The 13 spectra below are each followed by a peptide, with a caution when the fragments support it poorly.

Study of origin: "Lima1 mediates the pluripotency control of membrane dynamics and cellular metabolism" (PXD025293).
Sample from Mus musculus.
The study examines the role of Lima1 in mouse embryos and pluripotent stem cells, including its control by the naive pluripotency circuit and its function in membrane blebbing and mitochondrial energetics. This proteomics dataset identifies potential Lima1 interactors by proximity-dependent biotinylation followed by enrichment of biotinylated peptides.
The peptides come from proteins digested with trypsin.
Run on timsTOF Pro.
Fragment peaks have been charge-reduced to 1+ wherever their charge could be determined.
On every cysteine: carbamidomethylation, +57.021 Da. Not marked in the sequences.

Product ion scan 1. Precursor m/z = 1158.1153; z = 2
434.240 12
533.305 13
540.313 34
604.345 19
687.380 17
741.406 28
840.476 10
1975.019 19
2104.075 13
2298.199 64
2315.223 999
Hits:
* VLQQAFNYLNQGVVHAVTWK | 0.90
Mass error: -2.7 ppm | Protein: Importin-8 (Ipo8, Q7TMY7) | Protein positions: 322-341
Identified fragments:
ion	m/z
parent	2315.223
b5	540.313
y6	741.406
y5	604.345
y17	1975.019
b6	687.380
y4	533.305
y3	434.240
y7	840.476

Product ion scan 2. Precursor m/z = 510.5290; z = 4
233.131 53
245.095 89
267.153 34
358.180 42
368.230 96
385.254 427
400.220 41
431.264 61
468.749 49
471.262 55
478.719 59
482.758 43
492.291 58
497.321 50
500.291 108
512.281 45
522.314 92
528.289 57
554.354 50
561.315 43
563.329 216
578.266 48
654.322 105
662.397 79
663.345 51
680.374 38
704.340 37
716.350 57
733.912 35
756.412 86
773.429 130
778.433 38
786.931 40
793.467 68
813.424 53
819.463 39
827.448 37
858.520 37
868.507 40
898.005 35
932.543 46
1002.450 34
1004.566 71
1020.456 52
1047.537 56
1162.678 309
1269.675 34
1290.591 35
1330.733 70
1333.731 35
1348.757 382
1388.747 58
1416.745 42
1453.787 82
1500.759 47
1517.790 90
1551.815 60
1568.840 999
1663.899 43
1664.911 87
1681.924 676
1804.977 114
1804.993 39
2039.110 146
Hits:
* PM(+15.99)ILGYWNVRGLTHPIR | 0.99
Mass error: -3.2 ppm | Protein: Glutathione S-transferase Mu 1 (Gstm1, P10649) | Protein positions: 2-18
Identified fragments:
ion	m/z
y13	1568.840
y14	1681.924
y3	385.254
y11	1348.757
y10	1162.678
parent	2039.110
a5	500.291
y3-NH3	368.230
y4	522.314
b13	1517.790
b2	245.095
y14-NH3	1664.911
y12²⁺	756.412
b13-CH4SO	1453.787
y7	793.467
y13-NH3	1551.815
a12	1388.747
b5	528.289
b4	471.262
b7-CH4SO	813.424
b13-NH3	1500.759
y8-NH3	932.543
y14³⁺	561.315
b3	358.180
b12	1416.745
parent³⁺	680.374
y15²⁺	898.005

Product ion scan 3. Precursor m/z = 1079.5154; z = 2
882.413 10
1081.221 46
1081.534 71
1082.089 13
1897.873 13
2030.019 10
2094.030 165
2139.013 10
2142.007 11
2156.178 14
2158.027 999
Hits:
* FLM(+15.99)SETSTHLLVFGM(+15.99)EQR | 0.60
Identified fragments:
ion	m/z
parent	2158.027
y16	1897.873
y7	882.413

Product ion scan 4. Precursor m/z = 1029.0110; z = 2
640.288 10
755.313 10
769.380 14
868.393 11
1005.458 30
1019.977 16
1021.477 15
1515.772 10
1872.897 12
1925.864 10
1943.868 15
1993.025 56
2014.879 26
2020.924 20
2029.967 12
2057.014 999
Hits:
* ALNQDQVIAVHIDNGFM(+15.99)R | 0.90
Mass error: -4.2 ppm | Protein: GMP synthase [glutamine-hydrolyzing] (Gmps, Q3THK7) | Protein positions: 259-276
Identified fragments:
ion	m/z
parent	2057.014
y8	1005.458
b7	769.380
y16	1872.897
y7	868.393
y5	640.288
y13	1515.772
y6	755.313

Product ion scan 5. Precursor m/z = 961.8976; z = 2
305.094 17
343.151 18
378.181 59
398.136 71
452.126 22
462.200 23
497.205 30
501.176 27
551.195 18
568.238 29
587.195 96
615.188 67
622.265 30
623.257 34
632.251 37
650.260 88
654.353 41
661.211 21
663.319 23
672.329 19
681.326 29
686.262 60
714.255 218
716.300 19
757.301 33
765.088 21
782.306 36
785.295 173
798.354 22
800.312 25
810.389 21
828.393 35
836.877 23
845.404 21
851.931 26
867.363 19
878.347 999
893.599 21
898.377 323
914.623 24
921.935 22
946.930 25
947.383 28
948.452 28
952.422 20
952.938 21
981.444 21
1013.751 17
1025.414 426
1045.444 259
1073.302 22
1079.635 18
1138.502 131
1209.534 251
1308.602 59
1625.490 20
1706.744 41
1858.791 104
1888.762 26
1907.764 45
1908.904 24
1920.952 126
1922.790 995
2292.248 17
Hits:
* GCSM(+15.99)YVALFPCNECAK | 0.99
Mass error: -1.3 ppm | Protein: Deoxycytidylate deaminase (Dctd, Q8K2D6) | Protein positions: 100-115
Identified fragments:
ion	m/z
y7	878.347
parent	1922.790
y8	1025.414
b8	898.377
b9	1045.444
y10	1209.534
b6	714.255
b7	785.295
y9	1138.502
a5	587.195
b6-CH4SO	650.260
int(SM(+15.99)Y)	398.136
b5	615.188
a6	686.262
y3	378.181
y11	1308.602
a7	757.301
int(SM(+15.99)YV)	497.205
int(PCNE)	501.176
b4	452.126
b9-CH4SO	981.444
b3	305.094

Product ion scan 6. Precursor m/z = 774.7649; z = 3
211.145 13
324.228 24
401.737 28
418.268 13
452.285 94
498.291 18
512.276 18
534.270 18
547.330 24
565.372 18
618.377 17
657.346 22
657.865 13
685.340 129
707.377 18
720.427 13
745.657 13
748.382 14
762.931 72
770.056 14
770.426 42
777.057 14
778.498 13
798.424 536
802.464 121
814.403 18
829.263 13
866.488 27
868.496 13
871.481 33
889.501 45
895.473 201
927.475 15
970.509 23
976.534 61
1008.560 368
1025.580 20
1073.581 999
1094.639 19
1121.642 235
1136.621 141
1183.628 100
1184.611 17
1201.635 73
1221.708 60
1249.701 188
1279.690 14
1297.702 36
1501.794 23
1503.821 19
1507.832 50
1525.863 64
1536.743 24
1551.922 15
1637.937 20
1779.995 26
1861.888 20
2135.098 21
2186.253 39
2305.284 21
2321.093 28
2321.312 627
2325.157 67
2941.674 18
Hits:
* GRDWGLLPLLQPSSPSSLLSAK | 0.99
Mass error: -0.6 ppm | Protein: Speckle targeted PIP5K1A-regulated poly(A) polymerase (Tut1, Q8R3F9) | Protein positions: 589-610
Identified fragments:
ion	m/z
y11	1073.581
b7	798.424
b9	1008.560
b10	1121.642
b8	895.473
b11	1249.701
b6	685.340
y8	802.464
y12-H2O	1183.628
int(PLLQ)	452.285
y12	1201.635
y15²⁺	762.931
y10	976.534
a11	1221.708
y15-NH3	1507.832
y9	889.501
a7	770.426
y13-NH3	1297.702
y9-H2O	871.481
y8²⁺	401.737
int(LLP)	324.228
a6	657.346
y16	1637.937
int(PSSLL)	498.291
y6	618.377
y12-NH3	1184.611
y13²⁺	657.865
int(LP)	211.145
y4	418.268

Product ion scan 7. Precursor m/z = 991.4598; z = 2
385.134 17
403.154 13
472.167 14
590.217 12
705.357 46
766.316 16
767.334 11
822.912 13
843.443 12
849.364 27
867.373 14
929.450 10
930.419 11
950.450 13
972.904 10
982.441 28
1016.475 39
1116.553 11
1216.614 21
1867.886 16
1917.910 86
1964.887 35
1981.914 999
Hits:
* DGTESYLTVSSHPNSLM(+15.99)K | 0.90
Mass error: -2.4 ppm | Protein: Serine/threonine-protein kinase PLK1 (Plk1, Q07832) | Protein positions: 457-474
Identified fragments:
ion	m/z
parent	1981.914
y6	705.357
y9	1016.475
parent-H2O²⁺	982.441
b8-H2O	849.364
y11	1216.614
b4-H2O	385.134
b7	766.316
b8	867.373
b5-H2O	472.167
b4	403.154
y8	929.450

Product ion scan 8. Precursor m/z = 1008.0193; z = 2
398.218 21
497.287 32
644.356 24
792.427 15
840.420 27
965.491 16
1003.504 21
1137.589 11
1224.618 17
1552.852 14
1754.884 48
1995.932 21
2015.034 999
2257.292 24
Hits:
* FLHVFFSSPLPGEEPVGR | 0.90
Mass error: -3.6 ppm | Protein: E3 ubiquitin-protein ligase TRIP12 (Trip12, G5E870) | Protein positions: 1222-1239
Identified fragments:
ion	m/z
parent	2015.034
y16	1754.884
b4	497.287
y8	840.420
b5	644.356
b3	398.218
y12	1224.618
b8	965.491
y11	1137.589

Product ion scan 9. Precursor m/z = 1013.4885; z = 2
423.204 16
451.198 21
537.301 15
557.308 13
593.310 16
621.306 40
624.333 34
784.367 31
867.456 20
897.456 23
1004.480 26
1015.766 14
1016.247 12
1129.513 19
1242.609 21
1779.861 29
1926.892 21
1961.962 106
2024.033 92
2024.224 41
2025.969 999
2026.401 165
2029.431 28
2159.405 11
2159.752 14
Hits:
* VM(+15.99)GFGLYLM(+15.99)DGSVSNIYK | 0.99
Mass error: +1.8 ppm | Protein: Cytoplasmic FMR1-interacting protein 1 (Cyfip1, Q7TMB8) | Protein positions: 266-283
Identified fragments:
ion	m/z
parent	2025.969
b6	621.306
y5	624.333
b7	784.367
y16	1779.861
parent-H2O²⁺	1004.480
b8	897.456
y11	1242.609
y17	1926.892
b4	451.198
y8	867.456
y10	1129.513
a6	593.310
a4	423.204
y4	537.301
b6-CH4SO	557.308

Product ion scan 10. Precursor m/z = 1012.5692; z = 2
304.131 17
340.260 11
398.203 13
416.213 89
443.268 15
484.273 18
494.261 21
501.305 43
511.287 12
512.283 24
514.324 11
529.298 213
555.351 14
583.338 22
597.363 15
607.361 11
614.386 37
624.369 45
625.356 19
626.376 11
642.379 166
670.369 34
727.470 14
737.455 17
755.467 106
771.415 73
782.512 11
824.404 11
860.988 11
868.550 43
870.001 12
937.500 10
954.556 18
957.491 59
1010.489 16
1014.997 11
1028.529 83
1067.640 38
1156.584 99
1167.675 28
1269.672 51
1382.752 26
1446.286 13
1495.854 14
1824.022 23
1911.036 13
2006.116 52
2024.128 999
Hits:
* LSSQLILLQAWTSHLWK | 0.99
Mass error: -0.8 ppm | Protein: ER membrane protein complex subunit 1 (Emc1, Q8C7X2) | Protein positions: 492-508
Identified fragments:
ion	m/z
parent	2024.128
b5	529.298
b6	642.379
b7	755.467
y9	1156.584
b4	416.213
y8	1028.529
y6	771.415
y7	957.491
y10	1269.672
b6-H2O	624.369
a5	501.305
b8	868.550
b10	1067.640
a6	614.386
y5	670.369
y11	1382.752
y15	1824.022
y4	583.338
b6-NH3	625.356
b7-H2O	737.455
y12	1495.854
a7	727.470
b4-H2O	398.203
y16	1911.036
b5-H2O	511.287
int(LIL)	340.260

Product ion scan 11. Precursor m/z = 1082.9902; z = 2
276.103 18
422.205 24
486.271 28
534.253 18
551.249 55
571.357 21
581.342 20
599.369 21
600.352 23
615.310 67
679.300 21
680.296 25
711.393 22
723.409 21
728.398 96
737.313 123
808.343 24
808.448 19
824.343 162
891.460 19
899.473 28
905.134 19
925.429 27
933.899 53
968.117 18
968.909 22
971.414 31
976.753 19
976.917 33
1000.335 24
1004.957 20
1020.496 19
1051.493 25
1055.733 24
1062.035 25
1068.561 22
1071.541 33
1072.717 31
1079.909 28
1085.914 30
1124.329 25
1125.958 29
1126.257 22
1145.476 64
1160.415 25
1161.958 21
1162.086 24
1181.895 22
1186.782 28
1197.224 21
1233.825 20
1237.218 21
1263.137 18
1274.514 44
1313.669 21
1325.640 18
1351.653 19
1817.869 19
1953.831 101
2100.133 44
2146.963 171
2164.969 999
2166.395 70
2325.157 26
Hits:
* IVSWLEYESSFSGEEM(+15.99)QK | 0.99
Mass error: -0.6 ppm | Protein: Peptidyl-prolyl cis-trans isomerase FKBP4 (Fkbp4, P30416) | Protein positions: 296-313
Identified fragments:
ion	m/z
parent	2164.969
y7	824.343
y6	737.313
b6	728.398
y10	1145.476
y4	551.249
y11	1274.514
y16²⁺	976.917
y8	971.414
b4	486.271
y5	680.296
y3	422.205
b5-H2O	581.342
b8	1020.496
b7	891.460

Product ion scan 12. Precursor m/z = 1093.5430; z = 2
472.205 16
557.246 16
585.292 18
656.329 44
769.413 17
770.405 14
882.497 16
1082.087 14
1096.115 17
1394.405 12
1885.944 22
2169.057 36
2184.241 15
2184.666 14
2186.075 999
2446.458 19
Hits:
* WNQQQLDDLYLIAICHR | 0.90
Mass error: -1.1 ppm | Protein: m7GpppX diphosphatase (Dcps, Q9DAR7) | Protein positions: 207-223
Identified fragments:
ion	m/z
parent	2186.075
y5	656.329
y15	1885.944
y4	585.292
y6	769.413
y3	472.205
b4	557.246
y7	882.497

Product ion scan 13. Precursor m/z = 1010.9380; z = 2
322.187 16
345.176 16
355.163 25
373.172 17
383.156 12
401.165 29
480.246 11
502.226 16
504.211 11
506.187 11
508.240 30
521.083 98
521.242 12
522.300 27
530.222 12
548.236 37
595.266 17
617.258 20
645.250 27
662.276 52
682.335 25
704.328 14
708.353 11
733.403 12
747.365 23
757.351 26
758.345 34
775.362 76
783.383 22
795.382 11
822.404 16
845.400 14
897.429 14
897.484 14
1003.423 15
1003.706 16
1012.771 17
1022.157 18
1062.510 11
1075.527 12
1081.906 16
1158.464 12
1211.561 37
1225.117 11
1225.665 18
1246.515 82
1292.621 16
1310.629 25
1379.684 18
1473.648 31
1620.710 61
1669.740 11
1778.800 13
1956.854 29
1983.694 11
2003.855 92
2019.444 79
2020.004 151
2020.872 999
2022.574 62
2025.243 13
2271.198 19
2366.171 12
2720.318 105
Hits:
* EDGVFNISM(+15.99)DNTCSLFR | 0.99
Mass error: -2.6 ppm | Protein: GMP synthase [glutamine-hydrolyzing] (Gmps, Q3THK7) | Protein positions: 125-141
Identified fragments:
ion	m/z
parent	2020.872
y10	1246.515
b7	775.362
y13	1620.710
b6	662.276
b5	548.236
b7-NH3	758.345
y12	1473.648
b4	401.165
y4	522.300
b6-NH3	645.250
b7-H2O	757.351
y5	682.335
a7	747.365
y6	783.383
a4	373.172
y2	322.187
y7	897.429
b5-H2O	530.222
b4-H2O	383.156